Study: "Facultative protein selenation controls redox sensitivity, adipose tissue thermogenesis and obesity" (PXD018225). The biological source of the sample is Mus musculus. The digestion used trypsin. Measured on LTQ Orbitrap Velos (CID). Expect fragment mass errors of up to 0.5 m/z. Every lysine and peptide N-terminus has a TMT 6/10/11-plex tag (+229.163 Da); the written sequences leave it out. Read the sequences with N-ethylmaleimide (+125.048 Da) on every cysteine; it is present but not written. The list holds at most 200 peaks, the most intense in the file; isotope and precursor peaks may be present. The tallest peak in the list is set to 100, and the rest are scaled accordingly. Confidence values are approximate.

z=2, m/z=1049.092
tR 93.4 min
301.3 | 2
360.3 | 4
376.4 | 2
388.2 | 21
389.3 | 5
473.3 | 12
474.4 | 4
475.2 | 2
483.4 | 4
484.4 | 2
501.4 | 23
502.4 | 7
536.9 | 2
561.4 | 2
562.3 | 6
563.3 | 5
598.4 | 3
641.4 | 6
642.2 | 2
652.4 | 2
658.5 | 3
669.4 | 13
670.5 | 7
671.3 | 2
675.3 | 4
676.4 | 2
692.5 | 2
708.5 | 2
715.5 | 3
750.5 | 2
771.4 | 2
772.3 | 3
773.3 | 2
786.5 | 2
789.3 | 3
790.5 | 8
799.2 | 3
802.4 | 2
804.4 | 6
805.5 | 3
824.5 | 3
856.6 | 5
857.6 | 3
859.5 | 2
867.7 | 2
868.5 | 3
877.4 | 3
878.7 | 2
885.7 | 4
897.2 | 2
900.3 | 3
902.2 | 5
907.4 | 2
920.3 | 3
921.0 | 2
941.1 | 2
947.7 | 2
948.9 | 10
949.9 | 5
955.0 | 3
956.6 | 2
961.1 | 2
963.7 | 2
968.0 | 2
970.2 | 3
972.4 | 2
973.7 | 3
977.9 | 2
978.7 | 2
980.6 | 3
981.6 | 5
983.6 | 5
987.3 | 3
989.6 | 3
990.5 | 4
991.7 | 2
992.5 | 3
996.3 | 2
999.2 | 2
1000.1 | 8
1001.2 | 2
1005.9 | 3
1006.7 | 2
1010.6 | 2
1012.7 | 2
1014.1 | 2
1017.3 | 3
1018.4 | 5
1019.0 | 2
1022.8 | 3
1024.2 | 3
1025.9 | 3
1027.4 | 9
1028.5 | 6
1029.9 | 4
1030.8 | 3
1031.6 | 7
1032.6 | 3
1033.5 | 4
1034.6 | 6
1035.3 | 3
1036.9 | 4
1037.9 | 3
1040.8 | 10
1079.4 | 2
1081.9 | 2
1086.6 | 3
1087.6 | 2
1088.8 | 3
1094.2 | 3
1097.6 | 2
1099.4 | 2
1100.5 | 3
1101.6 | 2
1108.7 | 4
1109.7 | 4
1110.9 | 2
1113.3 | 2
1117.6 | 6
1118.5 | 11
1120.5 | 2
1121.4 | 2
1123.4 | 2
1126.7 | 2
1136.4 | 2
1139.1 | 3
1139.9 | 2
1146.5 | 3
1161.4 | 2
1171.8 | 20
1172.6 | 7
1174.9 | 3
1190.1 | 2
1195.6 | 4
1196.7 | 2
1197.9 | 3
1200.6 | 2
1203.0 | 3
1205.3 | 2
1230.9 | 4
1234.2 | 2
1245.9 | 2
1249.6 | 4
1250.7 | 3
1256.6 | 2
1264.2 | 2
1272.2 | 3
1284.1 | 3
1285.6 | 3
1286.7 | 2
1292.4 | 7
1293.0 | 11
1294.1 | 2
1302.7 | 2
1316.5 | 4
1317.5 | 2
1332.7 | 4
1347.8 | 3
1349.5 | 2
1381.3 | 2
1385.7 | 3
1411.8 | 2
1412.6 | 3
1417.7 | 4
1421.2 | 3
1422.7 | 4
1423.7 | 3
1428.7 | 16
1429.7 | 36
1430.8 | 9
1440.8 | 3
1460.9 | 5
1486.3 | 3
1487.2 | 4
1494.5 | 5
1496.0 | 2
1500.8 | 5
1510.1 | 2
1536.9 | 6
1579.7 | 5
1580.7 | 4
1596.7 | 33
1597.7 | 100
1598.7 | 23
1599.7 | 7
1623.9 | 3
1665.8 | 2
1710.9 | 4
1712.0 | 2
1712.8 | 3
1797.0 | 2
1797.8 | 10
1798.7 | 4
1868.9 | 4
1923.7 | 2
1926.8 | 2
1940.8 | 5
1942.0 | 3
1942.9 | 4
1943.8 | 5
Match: ASLPAPTIQSLNLSWNR
Match probability: 99%
Modified residues: only the fixed ones
Formula: C91[13C]4H154N25[15N]O27
Calculated mass: 2096.1581 Da
Bonds covered: 10 of 16
Protein match: Tsukushi (Tsku, Q8CBR6)
Location: 180-196
Organism: Mus musculus
Observed mass: 2096.169 Da
Residues the ladder does not order: A1-S2, P6-I8, S14-R17
Peak assignments: 562.3 = y4+, 675.3 = y5+, 789.3 = y6+, 989.6 = y8+, 1117.6 = y9+, 1428.7 = y12+, 1596.7 = y14+, 388.2 = b2+, 501.4 = b3+, 598.4 = b4+, 669.4 = b5+, 980.6 = b8+, 1108.7 = b9+, 1195.6 = b10+, 1422.7 = b12+, 1100.5 = y9-NH3+, 483.4 = b3-H2O+, 360.3 = a2+, 473.3 = a3+, 641.4 = a5+, 1040.8 = parent-NH3++, 389.3 = b2+ iso1, 502.4 = b3+ iso1, 670.5 = b5+ iso1, 676.4 = y5+ iso1, 1101.6 = y9-NH3+ iso1, 1196.7 = b10+ iso1, 1423.7 = b12+ iso1